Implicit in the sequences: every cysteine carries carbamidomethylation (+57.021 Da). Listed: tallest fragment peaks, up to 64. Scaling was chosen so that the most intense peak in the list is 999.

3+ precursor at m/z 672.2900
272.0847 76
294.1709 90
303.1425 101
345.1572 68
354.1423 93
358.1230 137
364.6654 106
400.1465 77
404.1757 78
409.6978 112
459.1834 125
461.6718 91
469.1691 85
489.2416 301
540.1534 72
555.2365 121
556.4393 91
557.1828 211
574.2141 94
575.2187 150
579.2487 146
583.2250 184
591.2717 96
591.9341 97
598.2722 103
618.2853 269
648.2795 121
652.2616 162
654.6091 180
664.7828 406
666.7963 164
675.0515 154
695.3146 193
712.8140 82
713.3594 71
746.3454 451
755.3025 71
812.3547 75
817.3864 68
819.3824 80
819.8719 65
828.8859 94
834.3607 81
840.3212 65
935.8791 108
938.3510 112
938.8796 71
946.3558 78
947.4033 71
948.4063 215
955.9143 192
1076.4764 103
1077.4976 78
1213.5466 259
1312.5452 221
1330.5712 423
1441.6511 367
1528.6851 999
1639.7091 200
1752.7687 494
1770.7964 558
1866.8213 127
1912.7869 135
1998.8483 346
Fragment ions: 364.6654: y6-H2O²⁺ | 459.1834: int. ENQS | 461.6718: b8-NH3²⁺ | 469.1691: b4-H2O | 489.2416: y4 | 557.1828: b5-NH3 | 574.2141: b5 | 598.2722: y10-H2O²⁺ | 618.2853: y5 | 664.7828: y11²⁺ | 712.8140: y12-NH3²⁺ | 746.3454: y6 | 755.3025: b13-NH3²⁺ | 817.3864: y7 | 819.8719: y14-H2O²⁺ | 828.8859: y14²⁺ | 948.4063: y8 | 1076.4764: y9 | 1213.5466: y10 | 1441.6511: y12 | 1528.6851: y13 | 1639.7091: y14-NH3 | 1752.7687: y15-H2O | 1770.7964: y15
Sequence: DENQSIN(+0.98)HQMAQEDAQR - 98%
Modified residues: deamidation on N7
Chemical formula: C78H123N27O34S
Monoisotopic mass: 2013.8446 Da
Matched intensity: 53%
Cleavages seen: 12 of 16
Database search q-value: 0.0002
Protein: Annexin A7 (ANXA7, P20073)
Protein's organism: Homo sapiens
Precursor neutral mass: 2013.848 Da
Order not fixed by the main ion series: D1-E2, D14-R17

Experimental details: The biological material was derived from Homo sapiens. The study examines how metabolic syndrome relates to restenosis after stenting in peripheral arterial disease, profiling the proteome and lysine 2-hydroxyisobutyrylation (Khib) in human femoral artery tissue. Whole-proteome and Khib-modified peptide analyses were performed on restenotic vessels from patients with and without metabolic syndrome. Proteolysis: trypsin. The peptides were measured on timsTOF Pro. Peaks come from MaxQuant's processed lists, in which most multiply charged fragments are given as 1+.